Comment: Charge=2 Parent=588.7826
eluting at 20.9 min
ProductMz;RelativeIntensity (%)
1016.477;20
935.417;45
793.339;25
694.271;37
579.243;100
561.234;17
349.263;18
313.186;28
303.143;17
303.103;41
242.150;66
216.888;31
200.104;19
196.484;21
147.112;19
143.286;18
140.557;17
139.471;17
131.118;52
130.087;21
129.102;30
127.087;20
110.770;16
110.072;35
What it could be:
1. LQAAVDGPM[Dioxidation]DK (confidence 0.85)
Modified residues: dioxidation on M9
Molecular formula: C48H81N13O19S
Monoisotopic mass: 1175.5492 Da
Mass error: +1.2 ppm
Intensity explained: 56%
Cleavages seen: 6 of 10
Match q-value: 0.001
Organism: Homo sapiens
Neutral mass: 1175.551 Da
Labelled peaks:
m/z 147.112: y_1
m/z 579.243: y_5
m/z 694.271: y_6
m/z 793.339: y_7
m/z 935.417: y_9
m/z 242.150: b_2
m/z 313.186: b_3
m/z 129.102: y_1-H2O
m/z 130.087: y_1-NH3
m/z 561.234: y_5-H2O
m/z 200.104: int QA

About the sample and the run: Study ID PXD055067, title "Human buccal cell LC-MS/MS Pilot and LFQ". organism=Homo sapiens. The digest was prepared with trypsin. Data were collected with HCD fragmentation on Q Exactive HF-X.